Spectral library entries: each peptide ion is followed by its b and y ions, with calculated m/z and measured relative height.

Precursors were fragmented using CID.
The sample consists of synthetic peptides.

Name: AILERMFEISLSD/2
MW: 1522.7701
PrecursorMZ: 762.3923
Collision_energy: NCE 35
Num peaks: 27
221.077 3 y2
298.213 4 b3
334.161 6 y3
421.193 26 y4
427.255 3 b4
431.236 6 b7^2
495.758 3 b8^2
534.277 10 y5
549.268 3 y9^2
552.299 6 b9^2
583.356 15 b5
595.816 22 b10^2
613.790 13 y10^2
652.358 21 b11^2
663.320 31 y6
670.332 10 y11^2
695.874 51 b12^2
714.397 15 b6
726.874 32 y12^2
810.388 4 y7
861.465 24 b7
941.428 6 y8
990.508 13 b8
1097.530 3 y9
1103.592 100 b9
1190.624 22 b10
1303.708 13 b11

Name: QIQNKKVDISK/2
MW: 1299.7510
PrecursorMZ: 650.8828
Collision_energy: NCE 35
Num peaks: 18
234.145 27 y2
347.229 77 y3
462.256 32 y4
466.282 9 y8^2
530.311 14 y9^2
534.314 9 b9^2
561.324 27 y5
577.830 100 b10^2
586.854 77 y10^2
689.419 23 y6
740.441 14 b6
817.514 18 y7
839.510 5 b7
931.557 23 y8
954.537 45 b8
1059.616 18 y9
1067.621 14 b9
1172.700 5 y10

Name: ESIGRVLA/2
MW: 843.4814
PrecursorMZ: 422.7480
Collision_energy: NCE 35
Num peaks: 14
203.139 65 y2
217.082 9 b2
302.207 17 y3
314.711 39 y6^2
330.166 4 b3
358.227 9 y7^2
378.224 57 b7^2
387.187 9 b4
458.309 17 y4
515.330 100 y5
543.289 4 b5
628.414 26 y6
642.357 13 b6
755.441 4 b7

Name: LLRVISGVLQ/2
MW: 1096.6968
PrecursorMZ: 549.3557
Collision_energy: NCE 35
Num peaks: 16
260.160 39 y2
359.229 2 y3
383.277 7 b3
416.250 9 y4
419.779 7 b8^2
476.321 17 b9^2
482.345 4 b4
503.282 21 y5
595.429 28 b5
616.366 4 y6
682.461 15 b6
715.435 6 y7
739.482 4 b7
838.551 90 b8
871.536 4 y8
951.635 100 b9

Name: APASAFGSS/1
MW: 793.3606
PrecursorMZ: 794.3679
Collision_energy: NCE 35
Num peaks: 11
240.134 4 b3
327.166 25 b4
397.172 15 y4
398.203 44 b5
468.209 12 y5
545.272 100 b6
555.241 26 y6
602.293 70 b7
626.278 11 y7
689.325 69 b8
723.331 28 y8

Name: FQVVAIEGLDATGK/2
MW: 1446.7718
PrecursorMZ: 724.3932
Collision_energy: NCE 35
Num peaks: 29
276.134 50 b2
305.182 7 y3
331.179 3 y7^2
375.203 51 b3
376.219 18 y4
395.701 2 y8^2
474.271 26 b4
487.761 4 y10^2
491.246 28 y5
537.295 2 y11^2
545.308 35 b5
586.830 6 y12^2
604.330 21 y6
650.859 23 y13^2
658.392 48 b6
661.352 86 y7
787.435 55 b7
790.394 65 y8
844.456 12 b8
903.478 80 y9
957.540 24 b9
974.515 96 y10
1072.567 24 b10
1073.584 100 y11
1143.604 11 b11
1172.652 81 y12
1244.652 15 b12
1300.711 13 y13
1301.674 19 b13

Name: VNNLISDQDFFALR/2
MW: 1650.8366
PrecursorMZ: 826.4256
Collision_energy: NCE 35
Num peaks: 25
288.203 3 y2
328.162 6 b3
359.240 9 y3
441.246 13 b4
506.309 13 y4
554.330 18 b5
606.306 1 y10^2
641.362 1 b6
653.377 10 y5
719.870 5 y12^2
756.389 2 b7
768.404 10 y6
776.891 2 y13^2
884.447 2 b8
896.462 8 y7
999.474 5 b9
1011.489 16 y8
1098.521 100 y9
1146.543 4 b10
1211.605 43 y10
1293.611 6 b11
1324.690 6 y11
1364.648 3 b12
1438.733 2 y12
1477.732 8 b13

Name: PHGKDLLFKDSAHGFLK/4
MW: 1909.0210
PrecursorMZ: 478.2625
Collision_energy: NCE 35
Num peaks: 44
147.113 2 y1
201.120 2 y5^3
216.787 9 b6^3
235.119 11 b2
260.197 3 y2
301.176 9 y5^2
324.677 2 b6^2
336.695 2 y6^2
380.211 16 y7^2
381.219 9 b7^2
383.873 9 y10^3
384.545 6 b10^3
407.265 3 y3
420.235 2 b4
421.568 10 y11^3
437.725 5 y8^2
454.753 37 b8^2
459.263 100 y12^3
464.287 30 y4
497.605 1 y13^3
501.772 12 y9^2
518.801 6 b9^2
535.262 11 b5
540.303 6 y14^3
550.951 13 b15^3
559.310 34 y15^3
575.306 36 y10^2
576.314 13 b10^2
588.646 29 b16^3
601.346 5 y5
604.997 21 y16^3
619.830 3 b11^2
631.848 7 y11^2
648.346 2 b6
655.349 3 b12^2
672.383 1 y6
688.390 5 y12^2
745.904 9 y13^2
752.389 2 b14^2
759.415 2 y7
761.430 2 b7
825.923 1 b15^2
838.462 1 y15^2
874.442 4 y8

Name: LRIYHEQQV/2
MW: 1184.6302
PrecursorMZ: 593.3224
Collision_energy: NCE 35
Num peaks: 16
246.145 4 y2
270.192 3 b2
374.203 2 y3
383.277 2 b3
406.724 2 b6^2
470.754 23 b7^2
503.246 2 y4
534.783 100 b8^2
536.780 2 y8^2
546.340 14 b4
640.305 12 y5
683.399 24 b5
803.368 2 y6
812.441 17 b6
916.452 3 y7
940.500 17 b7

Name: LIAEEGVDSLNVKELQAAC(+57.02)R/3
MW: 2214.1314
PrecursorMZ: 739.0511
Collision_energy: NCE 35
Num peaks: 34
227.175 3 b2
298.213 2 b3
406.187 3 y3
427.255 3 b4
477.224 4 y4
488.256 3 y8^2
537.790 2 y9^2
556.298 4 b5
594.811 3 y10^2
605.282 5 y5
613.319 2 b6
651.353 5 y11^2
684.872 2 b13^2
694.869 8 y12^2
712.388 4 b7
718.366 6 y6
749.393 2 b14^2
752.383 13 y13^2
801.917 9 y14^2
805.935 2 b15^2
827.415 2 b8
830.428 27 y15^2
847.409 3 y7
869.965 3 b16^2
894.949 22 y16^2
905.483 2 b17^2
914.447 1 b9
941.002 2 b18^2
959.470 13 y17^2
975.504 2 y8
994.989 100 y18^2
1021.017 2 b19^2
1027.531 2 b10
1051.531 3 y19^2

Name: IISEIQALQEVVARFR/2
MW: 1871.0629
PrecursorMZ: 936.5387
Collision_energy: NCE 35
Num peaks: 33
314.207 6 b3
322.187 8 y2
443.250 14 b4
478.288 6 y3
549.326 6 y4
556.334 6 b5
559.327 6 y9^2
594.846 11 y10^2
648.394 14 y5
658.875 14 y11^2
684.393 6 b6
715.417 100 y12^2
747.462 42 y6
755.430 19 b7
775.949 3 b14^2
779.939 47 y13^2
823.455 42 y14^2
849.483 6 b15^2
868.514 17 b8
876.505 19 y7
879.997 28 y15^2
996.572 6 b9
1004.564 17 y8
1117.648 14 y9
1125.615 11 b10
1188.685 17 y10
1224.683 6 b11
1316.743 11 y11
1394.789 17 b13
1429.827 6 y12
1550.890 22 b14
1558.870 17 y13
1697.958 31 b15